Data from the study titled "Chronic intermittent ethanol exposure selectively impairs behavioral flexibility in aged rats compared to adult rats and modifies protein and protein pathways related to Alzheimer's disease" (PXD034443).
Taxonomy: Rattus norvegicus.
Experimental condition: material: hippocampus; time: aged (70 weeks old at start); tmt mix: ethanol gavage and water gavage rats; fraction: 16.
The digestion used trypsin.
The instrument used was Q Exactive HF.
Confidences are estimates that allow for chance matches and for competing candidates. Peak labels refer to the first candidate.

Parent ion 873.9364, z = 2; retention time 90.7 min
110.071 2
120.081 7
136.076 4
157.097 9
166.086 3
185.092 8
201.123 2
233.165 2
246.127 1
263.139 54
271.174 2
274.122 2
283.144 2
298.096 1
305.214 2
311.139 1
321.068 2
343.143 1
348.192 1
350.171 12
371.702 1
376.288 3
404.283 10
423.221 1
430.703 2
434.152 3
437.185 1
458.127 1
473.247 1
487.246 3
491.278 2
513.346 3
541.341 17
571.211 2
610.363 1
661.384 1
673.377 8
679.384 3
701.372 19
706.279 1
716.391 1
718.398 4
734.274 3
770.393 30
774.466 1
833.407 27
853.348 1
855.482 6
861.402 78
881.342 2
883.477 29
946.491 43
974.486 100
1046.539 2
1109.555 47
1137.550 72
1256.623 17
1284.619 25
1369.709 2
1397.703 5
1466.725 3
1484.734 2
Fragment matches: 166.086 y1, 263.139 y2, 350.171 y3, 404.283 b1, 541.341 b2, 701.372 b3, 861.402 b4, 974.486 b5, 1137.550 b6, 1284.619 b7, 1397.703 b8, 1484.734 b9, 1466.725 b9-H2O, 376.288 a1, 513.346 a2, 673.377 a3, 833.407 a4, 946.491 a5, 1109.555 a6, 1256.623 a7, 1369.709 a8, 157.097 int(SP-CO), 185.092 int(SP), 201.123 int(IS), 246.127 int(C(cam)L-CO), 274.122 int(C(cam)L), 283.144 int(YF-CO), 298.096 int(HC(cam)), 311.139 int(YF), 321.068 int(C(cam)C(cam)), 348.192 int(FIS), 434.152 int(C(cam)C(cam)L), 437.185 int(C(cam)LY), 458.127 int(HC(cam)C(cam)), 571.211 int(HC(cam)C(cam)L), 110.071 H immonium, 120.081 F immonium, 136.076 Y immonium, 305.214 cleaved tag
Proposed peptide: (tmtpro)-VHC(cam)C(cam)LYFISPF
Confidence: almost certain
Mods: a TMTpro tag on the N-terminus, carbamidomethylation on C3 and carbamidomethylation on C4
Formula: C76[13C]7H120N16[15N]2O19S2
Mass error: -0.7 ppm
Precursor neutral mass: 1745.858 Da